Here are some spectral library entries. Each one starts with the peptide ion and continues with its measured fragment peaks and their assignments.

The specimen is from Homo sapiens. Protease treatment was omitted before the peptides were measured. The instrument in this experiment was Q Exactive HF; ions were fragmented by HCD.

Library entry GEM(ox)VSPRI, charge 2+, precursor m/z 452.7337
-----
70.066 | 37 = immonium P
72.082 | 57 = immonium V
74.061 | 20
84.045 | 17 = immonium E-18
84.082 | 72
86.097 | 91 = immonium L/I
87.056 | 4
96.045 | 3
101.072 | 6
101.108 | 4
102.056 | 19 = immonium E
104.071 | 5
110.072 | 13
112.088 | 4 = immonium R-17
115.087 | 4
116.071 | 4
117.103 | 7
118.087 | 6
120.048 | 11
120.081 | 16
122.082 | 5
124.040 | 7
127.087 | 4
129.103 | 69
130.050 | 4
132.102 | 31 = y1
136.076 | 24
141.066 | 40
143.118 | 5
148.043 | 3
155.082 | 5
155.118 | 11
159.077 | 66 = a2
171.113 | 5
173.093 | 11
173.129 | 8
183.113 | 5
184.074 | 7
187.072 | 63 = b2
187.108 | 3 = VS internal
187.145 | 7
189.088 | 8
189.124 | 3
195.078 | 6
197.129 | 7
200.140 | 6
201.077 | 6
201.088 | 11
212.905 | 5
212.918 | 5
213.088 | 6
217.083 | 10
219.117 | 34 = M(ox)V-28 internal
228.135 | 7 = y4-17^2
240.135 | 4
247.112 | 11 = M(ox)V internal
252.098 | 7
259.076 | 10 = EM(ox)-18 internal
270.109 | 8 = b3-64
271.160 | 6
272.173 | 6
277.086 | 9 = EM(ox) internal
282.170 | 4
288.204 | 4 = y2
291.175 | 4
316.097 | 15 = b3-18
327.701 | 55 = y6-64^2
334.108 | 34 = b3
334.144 | 4 = M(ox)VS internal
351.188 | 4 = y6-17^2
359.205 | 11
359.701 | 16 = y6^2
364.191 | 14
368.231 | 9 = y3-17
385.257 | 46 = y3
387.221 | 4
394.709 | 5
395.733 | 7
402.723 | 8
403.217 | 4
408.736 | 4
411.728 | 6
420.734 | 25 = precursor-64^2
430.739 | 4
432.222 | 4
439.250 | 10
455.263 | 3 = y4-17
458.274 | 10
472.290 | 100 = y4
487.253 | 4
531.291 | 5
549.754 | 6
571.358 | 71 = y5
581.343 | 10
627.373 | 4
654.395 | 24 = y6-64
678.359 | 15
706.354 | 4
718.394 | 22 = y6
777.388 | 5
-----
Est. probability: 0.99